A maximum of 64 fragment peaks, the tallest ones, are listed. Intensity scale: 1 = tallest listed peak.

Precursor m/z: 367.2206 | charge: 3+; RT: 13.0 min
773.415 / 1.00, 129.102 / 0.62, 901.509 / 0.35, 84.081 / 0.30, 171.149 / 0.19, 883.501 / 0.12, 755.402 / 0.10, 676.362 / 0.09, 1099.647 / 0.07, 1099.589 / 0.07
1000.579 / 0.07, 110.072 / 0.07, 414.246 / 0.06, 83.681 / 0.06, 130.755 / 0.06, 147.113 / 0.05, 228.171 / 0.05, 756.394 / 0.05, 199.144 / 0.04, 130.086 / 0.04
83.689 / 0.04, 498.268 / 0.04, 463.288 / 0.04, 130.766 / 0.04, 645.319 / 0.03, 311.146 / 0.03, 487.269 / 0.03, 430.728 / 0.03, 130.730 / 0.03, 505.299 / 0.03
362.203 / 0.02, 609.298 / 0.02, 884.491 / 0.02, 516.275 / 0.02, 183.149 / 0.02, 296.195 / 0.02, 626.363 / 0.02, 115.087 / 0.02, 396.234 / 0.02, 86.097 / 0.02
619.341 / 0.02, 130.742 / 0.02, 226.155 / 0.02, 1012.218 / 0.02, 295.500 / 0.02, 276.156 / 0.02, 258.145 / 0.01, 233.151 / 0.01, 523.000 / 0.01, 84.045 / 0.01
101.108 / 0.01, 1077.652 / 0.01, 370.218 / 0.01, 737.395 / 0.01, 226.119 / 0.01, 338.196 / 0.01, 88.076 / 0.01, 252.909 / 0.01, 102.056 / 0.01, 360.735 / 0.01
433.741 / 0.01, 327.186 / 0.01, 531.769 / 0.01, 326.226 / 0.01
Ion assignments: y1 = 147.113; y2 = 276.156; y4 = 505.299; y5 = 619.341; y6 = 676.362; y7 = 773.415; y8 = 901.509; y9 = 1000.579; b2 = 199.144; y1-H2O = 129.102; y1-NH3 = 130.086; y2-H2O = 258.145; y7-H2O = 755.402; y7-NH3 = 756.394; y8-H2O = 883.501; y8-NH3 = 884.491; a2 = 171.149; precursor = 1099.647; KP internal = 226.155; VK internal = 228.171; PGNTK internal = 498.268; imm E-H2O = 84.045; imm K-NH3 = 84.081; imm K = 101.108; imm E = 102.056
Leading candidate: VVKPGNTKEK
Match confidence: secure, 99%
Modified residues: none | Chemical formula: C48H86N14O15 | Calculated monoisotopic mass: 1098.6397 Da | Mass error: +0.2 ppm | Protein: F-box only protein 34 (FBXO34, Q9NWN3) | Residues: 110-119 | Protein's organism: Homo sapiens | Observed mass: 1098.640 Da

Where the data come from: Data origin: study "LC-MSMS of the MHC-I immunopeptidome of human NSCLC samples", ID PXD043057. The material is from Homo sapiens. Experimental condition: material: lung tumor tissue; clinical group: non-small cell lung carcinoma; extract: MHC class I immunoprecipitation (W6/32), eluted peptides. Was there a digestion step? No, the peptides were measured without protease treatment. Analysis was carried out on orbitrap.